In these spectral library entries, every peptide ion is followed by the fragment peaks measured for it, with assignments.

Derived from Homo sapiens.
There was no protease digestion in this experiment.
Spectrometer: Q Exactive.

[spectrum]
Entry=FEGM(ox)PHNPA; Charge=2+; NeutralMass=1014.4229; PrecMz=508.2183
m/z | Relative | Annotation
--- | --- | ---
72.0815 | 12 | 
84.0451 | 13 | immonium E-18
84.0814 | 12 | 
86.0970 | 78 | 
95.0609 | 5 | 
102.0554 | 18 | immonium E
110.0717 | 36 | immonium H
112.0874 | 6 | 
115.0870 | 8 | 
120.0811 | 100 | immonium F
124.0394 | 5 | 
127.0866 | 6 | 
129.1024 | 19 | 
136.0759 | 6 | 
138.0660 | 5 | 
138.0914 | 5 | 
155.0814 | 8 | 
159.0765 | 10 | 
166.0525 | 10 | 
171.0768 | 5 | 
171.1136 | 13 | 
173.0918 | 5 | 
173.1285 | 9 | 
175.1193 | 7 | 
183.1496 | 6 | 
187.1079 | 23 | y2
201.1351 | 7 | 
207.1245 | 6 | 
211.1445 | 5 | 
223.0741 | 7 | 
233.0952 | 22 | 
235.1189 | 30 | 
249.1234 | 37 | a2
261.0904 | 17 | 
274.1293 | 5 | 
277.1180 | 11 | b2
301.1508 | 5 | y3
310.1506 | 35 | 
311.1458 | 17 | 
332.1716 | 11 | 
334.1409 | 9 | b3
349.1616 | 21 | internal-PHN
356.1641 | 5 | 
371.1743 | 9 | 
374.1750 | 8 | 
425.1931 | 6 | 
429.1996 | 11 | 
439.1761 | 5 | internal-GM(ox)PH
447.2091 | 8 | 
476.7348 | 5 | 
489.2188 | 10 | 
504.2600 | 6 | 
535.2637 | 14 | y5
544.2625 | 14 | 
553.2181 | 17 | 
641.3159 | 80 | 
700.3582 | 7 | 
728.3546 | 7 | 
739.3092 | 6 | 
829.3970 | 6 | 
900.4332 | 25 | 
944.4186 | 16 | 
998.4340 | 8 | 
1015.4595 | 24 | 
Posterior probability: 0.98

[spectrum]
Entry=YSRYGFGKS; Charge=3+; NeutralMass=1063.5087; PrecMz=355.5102
m/z | Relative | Annotation
--- | --- | ---
84.0814 | 22 | immonium K-17
86.0970 | 5 | 
91.0553 | 10 | 
101.1078 | 1 | immonium K
106.0503 | 6 | y1
110.0715 | 3 | 
115.0868 | 2 | 
116.0709 | 2 | 
119.0494 | 17 | 
120.0810 | 12 | immonium F
129.1024 | 62 | 
130.0867 | 1 | 
136.0757 | 100 | immonium Y
141.1023 | 1 | 
147.0441 | 7 | 
147.1129 | 1 | 
156.0766 | 3 | 
165.0546 | 3 | 
169.0972 | 2 | 
175.0719 | 1 | 
177.1038 | 1 | 
182.0813 | 3 | 
186.1237 | 18 | 
199.1803 | 1 | 
217.1181 | 1 | y2-17
223.1071 | 2 | a2
227.1141 | 7 | 
234.1454 | 2 | y2
244.1406 | 4 | 
249.1846 | 3 | 
273.1562 | 1 | y3-18
285.0097 | 14 | 
291.1664 | 3 | y3
343.2095 | 1 | 
351.1840 | 1 | 
358.1765 | 3 | 
363.2388 | 1 | 
379.2084 | 3 | a3
389.7034 | 1 | 
390.1798 | 1 | b3-17
407.2049 | 2 | b3
438.2353 | 1 | y4
447.1985 | 1 | 
464.2242 | 5 | internal-SRYG
496.2646 | 1 | 
512.2501 | 1 | 
553.2943 | 1 | 
581.2810 | 2 | 
583.2990 | 17 | 
610.2641 | 1 | b5-17
611.2936 | 16 | 
627.2883 | 1 | b5
640.3199 | 19 | 
650.3050 | 1 | 
668.3146 | 40 | 
685.3400 | 4 | 
699.3580 | 2 | 
746.3627 | 2 | 
796.4112 | 4 | y7-18
797.4046 | 2 | 
814.4200 | 10 | y7
866.4174 | 1 | 
883.4438 | 8 | y8-18
901.4518 | 11 | y8
Posterior probability: 0.99

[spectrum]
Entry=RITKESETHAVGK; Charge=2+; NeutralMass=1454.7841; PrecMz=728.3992
m/z | Relative | Annotation
--- | --- | ---
102.0556 | 1 | immonium E
110.0716 | 11 | immonium H
115.0870 | 1 | 
126.0556 | 1 | 
129.1024 | 11 | y1-18
138.0552 | 2 | 
144.0658 | 1 | 
147.1127 | 2 | y1
157.1088 | 2 | 
171.0768 | 1 | 
186.1238 | 3 | y2-18
204.1344 | 9 | y2
209.1028 | 2 | internal-HA
239.1141 | 1 | internal-TH
259.1653 | 1 | 
290.1619 | 1 | 
303.2029 | 9 | y3
310.1502 | 2 | internal-THA
374.2400 | 7 | y4
499.3392 | 1 | b4
511.3014 | 3 | y5
519.2741 | 1 | 
519.7747 | 1 | 
541.2968 | 1 | 
554.3005 | 1 | 
555.2918 | 3 | 
612.3453 | 3 | y6
628.3795 | 2 | b5
633.3234 | 1 | 
646.8395 | 2 | b12-17^2
828.4146 | 1 | y8
844.4512 | 6 | b7
901.4814 | 2 | 
917.4987 | 2 | 
927.4987 | 3 | b8-18
945.5159 | 3 | 
998.5194 | 1 | 
1038.5304 | 1 | 
1054.5643 | 18 | a9
1064.5490 | 7 | b9-18
1065.5366 | 2 | b9-17
1082.5601 | 28 | b9
1091.5698 | 2 | 
1108.5728 | 5 | 
1117.5740 | 2 | 
1125.5991 | 35 | a10
1135.5813 | 12 | b10-18
1153.5990 | 72 | b10
1181.6344 | 3 | 
1190.6245 | 3 | 
1206.6624 | 2 | 
1208.6471 | 2 | 
1210.6212 | 3 | 
1224.6635 | 16 | a11
1234.6531 | 4 | b11-18
1241.6256 | 1 | 
1252.6682 | 37 | b11
1309.6864 | 10 | b12
1327.6937 | 7 | 
1437.7786 | 15 | 
1455.7952 | 100 | precursor
Posterior probability: 0.99

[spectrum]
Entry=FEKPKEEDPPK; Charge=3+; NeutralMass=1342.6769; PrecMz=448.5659
m/z | Relative | Annotation
--- | --- | ---
98.0606 | 2 | 
100.0762 | 2 | 
103.0545 | 4 | 
110.0717 | 10 | 
115.0869 | 5 | 
116.0709 | 6 | 
120.0810 | 100 | immonium F
126.0554 | 3 | 
127.0867 | 3 | 
129.1024 | 56 | y1-18
130.0865 | 6 | y1-17
134.0449 | 2 | 
136.0760 | 2 | 
143.0814 | 2 | 
143.1177 | 2 | 
145.0969 | 2 | 
147.1129 | 9 | y1
155.0816 | 2 | 
171.0763 | 3 | 
195.1129 | 4 | internal-PP
201.1347 | 2 | 
203.1030 | 8 | 
213.1229 | 5 | 
223.1666 | 3 | 
226.1549 | 20 | y2-18
240.1342 | 10 | 
241.0811 | 2 | 
244.1655 | 33 | y2
249.1231 | 25 | a2
257.1242 | 2 | 
277.1183 | 7 | b2
323.2077 | 4 | y3-18
337.1873 | 2 | internal-EKP-18
341.2182 | 88 | y3
355.1984 | 3 | internal-EKP
360.0280 | 2 | 
362.0263 | 7 | 
371.1744 | 4 | 
483.2956 | 2 | internal-EKPK
581.2531 | 5 | 
594.3302 | 2 | 
599.2662 | 31 | internal-PKEED
612.3323 | 2 | 
647.2953 | 2 | 
696.3183 | 5 | y6-18
709.3526 | 5 | 
710.3458 | 3 | 
714.3286 | 3 | y6
721.0438 | 5 | 
727.3619 | 25 | 
741.3735 | 3 | 
820.3815 | 2 | 
824.4163 | 3 | y7-18
825.4156 | 6 | 
838.3900 | 9 | 
842.4163 | 4 | 
856.4054 | 12 | 
888.4463 | 5 | b7
939.4791 | 13 | y8
967.4637 | 4 | 
985.4782 | 3 | 
1003.4729 | 16 | b8
1342.6917 | 3 | 
1635.8835 | 3 | 
Posterior probability: 0.99